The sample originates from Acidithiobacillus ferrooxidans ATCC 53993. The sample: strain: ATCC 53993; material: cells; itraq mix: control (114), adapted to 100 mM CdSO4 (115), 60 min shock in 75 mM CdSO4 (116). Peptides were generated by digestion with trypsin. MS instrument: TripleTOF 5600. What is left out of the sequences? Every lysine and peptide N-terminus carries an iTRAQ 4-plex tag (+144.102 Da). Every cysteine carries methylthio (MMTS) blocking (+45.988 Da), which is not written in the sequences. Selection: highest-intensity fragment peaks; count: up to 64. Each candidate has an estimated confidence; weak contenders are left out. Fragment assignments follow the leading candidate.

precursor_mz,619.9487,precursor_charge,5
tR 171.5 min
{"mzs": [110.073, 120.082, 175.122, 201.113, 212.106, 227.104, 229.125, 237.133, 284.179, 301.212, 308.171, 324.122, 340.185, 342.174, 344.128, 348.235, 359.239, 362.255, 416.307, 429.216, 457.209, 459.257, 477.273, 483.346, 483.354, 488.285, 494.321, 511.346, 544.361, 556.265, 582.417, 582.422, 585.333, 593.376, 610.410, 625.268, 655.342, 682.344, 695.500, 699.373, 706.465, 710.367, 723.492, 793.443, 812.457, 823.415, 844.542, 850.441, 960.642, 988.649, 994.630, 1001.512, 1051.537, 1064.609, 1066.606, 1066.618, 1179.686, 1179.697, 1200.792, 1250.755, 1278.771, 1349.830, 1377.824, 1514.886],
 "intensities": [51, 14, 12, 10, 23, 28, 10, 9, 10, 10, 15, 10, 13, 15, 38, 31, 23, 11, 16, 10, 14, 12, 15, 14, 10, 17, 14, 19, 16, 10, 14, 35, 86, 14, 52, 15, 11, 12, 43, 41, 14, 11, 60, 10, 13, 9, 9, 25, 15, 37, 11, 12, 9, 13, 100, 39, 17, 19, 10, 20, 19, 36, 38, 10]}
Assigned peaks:
imm(H)	110.073
y(1)	175.122
int. PE	227.104
int. VH	237.133
b(1)	301.212
int. VHA	308.171
int. PEI	340.185
int. PMD	344.128
y(3)	359.239
b(5)^2+	362.255
int. IPMD	457.209
a(3)	483.354
y(4)	488.285
b(3)-17	494.321
b(3)	511.346
a(4)	582.417
y(5)	585.333
b(4)	610.410
int. PMDIVV	655.342
y(6)-17	682.344
a(5)	695.500
y(6)	699.373
b(5)-17	706.465
b(5)	723.492
y(7)	812.457
b(8)	1066.618
b(9)	1179.697
b(10)	1278.771
b(11)	1377.824
b(12)	1514.886
Candidate: RPIVIPMDIVVHAIGMDPNALNPEIAR
Conf.: 0.99
Precursor error: +5.3 ppm; Share of listed intensity explained: 55%; Cleavages seen: 15 of 26; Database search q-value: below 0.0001; Protein match: CoB--CoM heterodisulfide reductase iron-sulfur subunit A family protein (DN052_09120, A0A2W1KMS7); Protein's organism: Acidithiobacillus ferrooxidans; Order not shown by the fragments: P2-I3, P6-D8, A13-A20, I25-A26